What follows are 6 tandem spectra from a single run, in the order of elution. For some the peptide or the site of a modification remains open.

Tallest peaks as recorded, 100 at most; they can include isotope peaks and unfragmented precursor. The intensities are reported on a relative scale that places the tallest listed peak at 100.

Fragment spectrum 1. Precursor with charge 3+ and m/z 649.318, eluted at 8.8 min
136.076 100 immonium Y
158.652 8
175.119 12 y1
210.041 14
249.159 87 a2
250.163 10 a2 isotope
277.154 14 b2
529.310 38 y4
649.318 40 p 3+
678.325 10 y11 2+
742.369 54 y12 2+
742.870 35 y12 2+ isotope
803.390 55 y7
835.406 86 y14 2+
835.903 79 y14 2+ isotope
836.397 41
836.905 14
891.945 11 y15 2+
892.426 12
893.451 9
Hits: {"YIADKH[Carbamidomethyl]NMLGGC[Carbamidomethyl]PKER": "doubtful", "YIADK[Carbamidomethyl]HNMLGGC[Carbamidomethyl]PKER": "doubtful", "YIADKHNM[Carbamidomethyl]LGGC[Carbamidomethyl]PKER": "doubtful"}
Same sequence; the site is what is uncertain.

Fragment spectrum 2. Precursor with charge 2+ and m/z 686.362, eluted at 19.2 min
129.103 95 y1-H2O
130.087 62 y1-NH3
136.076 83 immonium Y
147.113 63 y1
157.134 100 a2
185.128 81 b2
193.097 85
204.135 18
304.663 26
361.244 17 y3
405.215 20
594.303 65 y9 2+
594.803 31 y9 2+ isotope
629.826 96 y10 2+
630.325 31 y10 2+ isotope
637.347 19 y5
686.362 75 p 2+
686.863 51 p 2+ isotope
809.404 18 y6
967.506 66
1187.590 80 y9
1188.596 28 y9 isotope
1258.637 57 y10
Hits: {"IAYSKD[Carbamidomethyl]FETLK": "tentative"}

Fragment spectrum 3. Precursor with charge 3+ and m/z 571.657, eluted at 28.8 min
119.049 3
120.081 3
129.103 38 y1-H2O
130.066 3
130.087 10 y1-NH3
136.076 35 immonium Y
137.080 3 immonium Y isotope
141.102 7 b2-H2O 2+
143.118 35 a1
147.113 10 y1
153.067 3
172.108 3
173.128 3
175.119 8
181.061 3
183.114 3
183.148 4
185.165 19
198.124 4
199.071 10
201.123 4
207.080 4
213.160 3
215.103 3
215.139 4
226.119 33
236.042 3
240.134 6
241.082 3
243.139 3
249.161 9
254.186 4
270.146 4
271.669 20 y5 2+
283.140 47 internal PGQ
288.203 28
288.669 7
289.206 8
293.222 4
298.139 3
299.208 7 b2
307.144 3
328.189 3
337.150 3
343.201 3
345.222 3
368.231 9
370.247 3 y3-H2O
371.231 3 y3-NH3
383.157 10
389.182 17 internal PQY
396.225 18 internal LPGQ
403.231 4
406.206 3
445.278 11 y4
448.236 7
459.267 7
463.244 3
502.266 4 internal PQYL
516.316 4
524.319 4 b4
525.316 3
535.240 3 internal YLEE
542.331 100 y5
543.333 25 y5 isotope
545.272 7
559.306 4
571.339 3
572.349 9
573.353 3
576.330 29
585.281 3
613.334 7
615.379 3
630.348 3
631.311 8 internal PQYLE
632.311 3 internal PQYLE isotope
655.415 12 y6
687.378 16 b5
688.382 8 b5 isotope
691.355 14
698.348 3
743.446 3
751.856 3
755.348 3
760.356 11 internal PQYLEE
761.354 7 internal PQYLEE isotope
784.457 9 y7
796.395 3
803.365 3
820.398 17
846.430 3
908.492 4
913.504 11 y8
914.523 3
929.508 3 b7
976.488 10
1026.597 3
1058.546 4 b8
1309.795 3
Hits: {"[Carbamidomethyl]-LKPQYLEELPGQLK": "tentative", "LK[Carbamidomethyl]PQYLEELPGQLK": "doubtful"}
Same sequence; the site is what is uncertain.

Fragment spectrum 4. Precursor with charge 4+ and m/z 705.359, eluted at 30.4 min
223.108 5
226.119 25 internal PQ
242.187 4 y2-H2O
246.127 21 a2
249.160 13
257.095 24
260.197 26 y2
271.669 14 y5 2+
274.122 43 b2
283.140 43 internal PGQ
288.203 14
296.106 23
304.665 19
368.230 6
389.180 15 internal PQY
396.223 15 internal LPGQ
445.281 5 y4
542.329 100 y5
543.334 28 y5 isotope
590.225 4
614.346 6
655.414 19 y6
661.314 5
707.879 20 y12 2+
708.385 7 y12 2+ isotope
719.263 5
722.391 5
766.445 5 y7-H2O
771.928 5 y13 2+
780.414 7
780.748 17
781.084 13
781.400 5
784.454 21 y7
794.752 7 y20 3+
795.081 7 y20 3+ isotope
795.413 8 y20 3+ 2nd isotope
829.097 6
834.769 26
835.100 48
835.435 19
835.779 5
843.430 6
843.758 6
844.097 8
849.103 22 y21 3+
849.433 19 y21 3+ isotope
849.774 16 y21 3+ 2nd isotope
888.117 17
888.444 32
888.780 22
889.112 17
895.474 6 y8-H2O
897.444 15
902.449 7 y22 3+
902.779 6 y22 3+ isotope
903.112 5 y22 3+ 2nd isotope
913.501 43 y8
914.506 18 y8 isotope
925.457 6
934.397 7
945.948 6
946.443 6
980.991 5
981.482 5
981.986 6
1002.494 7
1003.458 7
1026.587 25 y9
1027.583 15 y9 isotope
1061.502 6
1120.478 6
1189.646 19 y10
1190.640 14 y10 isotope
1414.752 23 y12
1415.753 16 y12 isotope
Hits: {"LC[Carbamidomethyl]YSSDHEK[Carbamyl]LKPQYLEELPGQLK": "tentative", "LC[Carbamidomethyl]YSSDHEKLK[Carbamyl]PQYLEELPGQLK": "doubtful"}
Same sequence; the site is what is uncertain.

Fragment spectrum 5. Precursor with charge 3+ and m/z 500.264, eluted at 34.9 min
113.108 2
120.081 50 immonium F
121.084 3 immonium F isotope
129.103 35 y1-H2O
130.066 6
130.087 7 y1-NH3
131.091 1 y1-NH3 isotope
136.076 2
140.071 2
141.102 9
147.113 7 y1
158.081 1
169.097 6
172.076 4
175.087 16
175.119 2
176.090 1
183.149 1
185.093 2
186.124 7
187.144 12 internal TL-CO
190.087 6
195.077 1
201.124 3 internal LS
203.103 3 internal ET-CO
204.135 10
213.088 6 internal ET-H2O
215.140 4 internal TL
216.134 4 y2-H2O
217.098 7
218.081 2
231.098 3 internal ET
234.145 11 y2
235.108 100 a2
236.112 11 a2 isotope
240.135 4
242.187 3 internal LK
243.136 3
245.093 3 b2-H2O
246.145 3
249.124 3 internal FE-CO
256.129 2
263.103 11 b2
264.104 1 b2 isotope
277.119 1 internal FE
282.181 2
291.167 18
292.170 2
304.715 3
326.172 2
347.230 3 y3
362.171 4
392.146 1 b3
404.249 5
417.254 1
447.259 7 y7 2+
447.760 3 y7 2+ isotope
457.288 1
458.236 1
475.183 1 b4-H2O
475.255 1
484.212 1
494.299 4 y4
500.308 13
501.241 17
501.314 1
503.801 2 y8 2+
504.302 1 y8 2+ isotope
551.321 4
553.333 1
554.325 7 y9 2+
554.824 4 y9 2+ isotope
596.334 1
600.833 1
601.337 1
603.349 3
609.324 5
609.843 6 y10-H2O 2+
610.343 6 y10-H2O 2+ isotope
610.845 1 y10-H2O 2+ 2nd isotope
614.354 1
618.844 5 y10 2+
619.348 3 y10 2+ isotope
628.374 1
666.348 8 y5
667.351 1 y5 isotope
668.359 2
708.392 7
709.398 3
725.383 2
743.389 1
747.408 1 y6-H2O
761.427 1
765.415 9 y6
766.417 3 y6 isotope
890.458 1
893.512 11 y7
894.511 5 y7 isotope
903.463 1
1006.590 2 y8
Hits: {"DFETLKVD[Carbamidomethyl]FLSK": "tentative", "DFETLK[Carbamidomethyl]VDFLSK": "doubtful"}
Same sequence; the site is what is uncertain.

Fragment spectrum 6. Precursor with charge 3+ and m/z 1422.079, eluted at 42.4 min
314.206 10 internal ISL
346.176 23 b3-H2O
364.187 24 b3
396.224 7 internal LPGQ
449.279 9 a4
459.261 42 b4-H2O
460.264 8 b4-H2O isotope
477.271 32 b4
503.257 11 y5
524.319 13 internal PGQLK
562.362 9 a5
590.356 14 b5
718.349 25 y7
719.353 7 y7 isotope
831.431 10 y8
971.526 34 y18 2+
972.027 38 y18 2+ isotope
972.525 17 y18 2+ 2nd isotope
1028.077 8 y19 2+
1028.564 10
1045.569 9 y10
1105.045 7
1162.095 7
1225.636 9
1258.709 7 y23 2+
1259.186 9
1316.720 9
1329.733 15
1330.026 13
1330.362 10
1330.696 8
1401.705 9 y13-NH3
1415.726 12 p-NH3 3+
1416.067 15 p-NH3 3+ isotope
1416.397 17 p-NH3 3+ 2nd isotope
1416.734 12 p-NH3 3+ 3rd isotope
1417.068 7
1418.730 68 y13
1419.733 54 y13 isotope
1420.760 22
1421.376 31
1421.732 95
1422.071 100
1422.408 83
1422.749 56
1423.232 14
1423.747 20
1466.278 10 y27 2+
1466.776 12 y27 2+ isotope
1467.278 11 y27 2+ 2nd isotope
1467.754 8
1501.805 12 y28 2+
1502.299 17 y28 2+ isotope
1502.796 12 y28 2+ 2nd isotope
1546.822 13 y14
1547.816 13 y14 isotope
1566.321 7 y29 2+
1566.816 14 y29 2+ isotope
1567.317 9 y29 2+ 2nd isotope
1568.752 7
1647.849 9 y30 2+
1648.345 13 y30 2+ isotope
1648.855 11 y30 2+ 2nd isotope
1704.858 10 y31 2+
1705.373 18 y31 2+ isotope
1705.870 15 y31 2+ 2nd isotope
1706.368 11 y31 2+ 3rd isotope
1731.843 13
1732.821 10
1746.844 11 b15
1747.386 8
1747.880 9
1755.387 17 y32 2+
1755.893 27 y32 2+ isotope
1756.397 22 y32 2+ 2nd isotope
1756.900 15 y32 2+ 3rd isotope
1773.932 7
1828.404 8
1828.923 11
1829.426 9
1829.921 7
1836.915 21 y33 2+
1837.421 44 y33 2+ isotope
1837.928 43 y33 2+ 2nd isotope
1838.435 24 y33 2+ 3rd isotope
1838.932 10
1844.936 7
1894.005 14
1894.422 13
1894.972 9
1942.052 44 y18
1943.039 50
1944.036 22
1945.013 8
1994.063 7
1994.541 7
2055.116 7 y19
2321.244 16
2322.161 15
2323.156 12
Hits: {"YISLIYTNYEAGKDDYVKALPGQLKPFETLLSQNQGGK selected as M+2": "confident"}
Chemical formula: C195H301N47O60
Matched intensity: 56%
Bond coverage: 18 of 37
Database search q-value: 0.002
From protein: Glutathione S-transferase P (GSTP1, P09211)

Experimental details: In terms of species, the sample is from Homo sapiens. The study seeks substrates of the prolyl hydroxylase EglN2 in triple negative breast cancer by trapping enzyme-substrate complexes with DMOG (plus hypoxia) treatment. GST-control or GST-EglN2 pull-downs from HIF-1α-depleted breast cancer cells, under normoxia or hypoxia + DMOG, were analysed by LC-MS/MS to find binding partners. The sample: material: cell lysate GST pull-down; extract: GST affinity purification, tryptic peptides. The proteins underwent trypsin digestion. MS/MS on Q Exactive, fragmentation by HCD.